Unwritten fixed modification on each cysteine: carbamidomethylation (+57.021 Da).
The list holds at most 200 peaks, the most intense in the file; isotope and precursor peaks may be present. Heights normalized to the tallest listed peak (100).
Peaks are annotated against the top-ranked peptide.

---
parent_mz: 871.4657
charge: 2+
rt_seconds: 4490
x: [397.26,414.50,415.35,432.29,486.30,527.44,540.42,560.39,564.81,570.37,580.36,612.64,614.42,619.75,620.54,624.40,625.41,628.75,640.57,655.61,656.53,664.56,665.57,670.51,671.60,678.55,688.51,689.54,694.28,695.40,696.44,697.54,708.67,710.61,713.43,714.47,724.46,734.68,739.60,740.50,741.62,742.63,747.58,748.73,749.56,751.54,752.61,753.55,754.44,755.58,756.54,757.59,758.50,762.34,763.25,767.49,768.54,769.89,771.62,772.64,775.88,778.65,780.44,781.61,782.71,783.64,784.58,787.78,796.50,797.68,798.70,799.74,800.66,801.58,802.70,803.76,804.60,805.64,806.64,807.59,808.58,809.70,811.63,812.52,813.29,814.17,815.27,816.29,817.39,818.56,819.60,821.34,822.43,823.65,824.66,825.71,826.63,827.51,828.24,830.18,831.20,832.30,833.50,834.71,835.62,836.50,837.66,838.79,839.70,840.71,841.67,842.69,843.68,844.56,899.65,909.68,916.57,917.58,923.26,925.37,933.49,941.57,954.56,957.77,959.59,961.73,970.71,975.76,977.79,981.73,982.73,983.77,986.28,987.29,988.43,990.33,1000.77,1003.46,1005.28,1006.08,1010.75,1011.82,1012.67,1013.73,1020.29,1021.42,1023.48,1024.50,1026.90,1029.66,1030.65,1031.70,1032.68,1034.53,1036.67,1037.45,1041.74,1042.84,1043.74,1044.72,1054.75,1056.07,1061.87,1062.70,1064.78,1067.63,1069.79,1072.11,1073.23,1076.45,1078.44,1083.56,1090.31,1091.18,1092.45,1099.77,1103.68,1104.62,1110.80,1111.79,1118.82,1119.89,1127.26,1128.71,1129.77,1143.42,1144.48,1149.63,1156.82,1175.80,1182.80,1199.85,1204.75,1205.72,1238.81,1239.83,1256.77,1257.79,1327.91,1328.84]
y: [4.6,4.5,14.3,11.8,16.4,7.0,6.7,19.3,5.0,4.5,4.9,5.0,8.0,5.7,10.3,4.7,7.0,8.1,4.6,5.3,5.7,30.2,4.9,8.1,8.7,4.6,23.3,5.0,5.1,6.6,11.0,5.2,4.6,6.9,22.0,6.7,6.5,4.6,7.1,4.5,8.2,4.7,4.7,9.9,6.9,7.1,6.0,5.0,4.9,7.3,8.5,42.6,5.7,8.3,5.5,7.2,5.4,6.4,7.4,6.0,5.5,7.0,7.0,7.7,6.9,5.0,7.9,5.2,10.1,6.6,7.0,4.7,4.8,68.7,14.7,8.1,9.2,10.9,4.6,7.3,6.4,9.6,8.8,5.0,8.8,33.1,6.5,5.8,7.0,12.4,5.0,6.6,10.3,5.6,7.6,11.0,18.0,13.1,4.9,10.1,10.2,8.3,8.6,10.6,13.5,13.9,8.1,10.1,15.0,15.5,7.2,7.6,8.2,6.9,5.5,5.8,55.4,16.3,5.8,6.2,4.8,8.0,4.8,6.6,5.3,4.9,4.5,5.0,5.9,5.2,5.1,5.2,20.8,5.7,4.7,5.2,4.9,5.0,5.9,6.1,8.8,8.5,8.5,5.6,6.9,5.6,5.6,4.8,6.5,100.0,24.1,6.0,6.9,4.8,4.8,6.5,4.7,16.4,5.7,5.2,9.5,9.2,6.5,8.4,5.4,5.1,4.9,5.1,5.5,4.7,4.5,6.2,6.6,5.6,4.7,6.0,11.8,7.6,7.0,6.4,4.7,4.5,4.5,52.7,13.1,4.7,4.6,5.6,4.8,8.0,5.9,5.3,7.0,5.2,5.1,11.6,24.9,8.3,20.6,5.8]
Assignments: 432.29 [y3], 560.39 [y4], 688.51 [y5], 801.58 [y6], 916.57 [y7], 1029.66 [y8], 1128.71 [y9], 1256.77 [y10], 1327.91 [y11], 664.56 [y11 2+], 757.59 [y12 2+], 814.17 [y13 2+], 415.35 [b3], 486.30 [b4], 614.42 [b5], 713.43 [b6], 826.63 [b7], 941.57 [b8], 1054.75 [b9], 1182.80 [b10], 1238.81 [y10-H2O], 397.26 [b3-H2O], 695.40 [b6-H2O], 696.44 [b6-NH3], 1036.67 [b9-H2O], 689.54 [y5 isotope], 697.54 [b6-NH3 isotope], 714.47 [b6 isotope], 802.70 [y6 isotope], 917.58 [y7 isotope], 1030.65 [y8 isotope], 1129.77 [y9 isotope], 1257.79 [y10 isotope], 1328.84 [y11 isotope]
Interpretation: DLWAQVLDLQKQER (0.99)
Molecular formula: C77H124N22O24
Theoretical neutral mass: 1740.9159 Da
Error: +0.6 ppm
Matched intensity: 39%
Bonds covered: 11 of 13
Order taken from the database: Q12-R14

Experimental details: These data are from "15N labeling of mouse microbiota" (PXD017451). The sample: organism: Mus musculus gut microbiota; material: stool; treatment: 15N-labelled diet; mixture: labelled sample plus unlabelled day 0 reference. Cleavage enzyme: trypsin. How were the spectra acquired? On LTQ Orbitrap Elite, using CID. Expect fragment mass errors of up to 0.5 m/z.